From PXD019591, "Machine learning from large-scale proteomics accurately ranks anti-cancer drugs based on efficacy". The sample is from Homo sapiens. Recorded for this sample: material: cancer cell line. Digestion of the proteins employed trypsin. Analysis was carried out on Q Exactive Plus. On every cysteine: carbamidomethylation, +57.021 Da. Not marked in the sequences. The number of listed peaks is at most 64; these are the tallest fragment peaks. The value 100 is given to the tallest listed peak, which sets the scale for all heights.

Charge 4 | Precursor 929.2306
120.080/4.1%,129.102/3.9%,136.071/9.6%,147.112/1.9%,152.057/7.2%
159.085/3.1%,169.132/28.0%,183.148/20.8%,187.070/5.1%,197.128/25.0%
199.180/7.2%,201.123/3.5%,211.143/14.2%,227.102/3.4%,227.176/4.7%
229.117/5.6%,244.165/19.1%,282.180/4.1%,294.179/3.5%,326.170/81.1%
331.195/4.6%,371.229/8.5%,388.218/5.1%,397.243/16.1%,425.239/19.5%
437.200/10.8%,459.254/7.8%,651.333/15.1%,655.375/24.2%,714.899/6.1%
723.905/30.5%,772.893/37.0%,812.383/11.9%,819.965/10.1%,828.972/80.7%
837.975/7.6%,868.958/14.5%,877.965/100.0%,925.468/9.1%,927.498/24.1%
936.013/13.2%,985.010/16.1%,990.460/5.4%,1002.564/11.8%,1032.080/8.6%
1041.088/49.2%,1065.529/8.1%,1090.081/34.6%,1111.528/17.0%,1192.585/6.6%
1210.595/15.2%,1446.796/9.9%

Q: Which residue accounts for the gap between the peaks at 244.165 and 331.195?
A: They sit 87.030 apart, and that matches serine (S) (residue mass 87.032).

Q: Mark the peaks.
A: 129.102: y1-18 | 147.112: y1 | 169.132: int VP-28 | 183.148: int PL-28 | 187.070: int GE | 197.128: int VP | 199.180: a2 | 201.123: int EV-28 | 211.143: int PL | 227.102: int EP | 227.176: b2 | 229.117: int EV | 244.165: y2 | 326.170: int EVP | 331.195: y3 | 388.218: y4 | 425.239: int EVPV | 459.254: y5 | 651.333: int PVEPLD | 655.375: y7 | 723.905: y15-98^2+ | 772.893: y15^2+ | 812.383: b7 | 828.972: y17-98^2+ | 868.958: y17-18^2+ | 877.965: y17^2+ | 925.468: b8 | 927.498: y18^2+ | 936.013: y19-98^2+ | 985.010: y19^2+ | 990.460: y10 | 1041.088: y21-98^2+ | 1090.081: y21^2+ | 1111.528: b10 | 1192.585: b11-18 | 1210.595: b11

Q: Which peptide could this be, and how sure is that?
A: LLYSDYGIGEVPVEPLDVPLPSTIRPAS(+79.97)PVAGSPK
P(correct): 98%
Runners-up: none in contention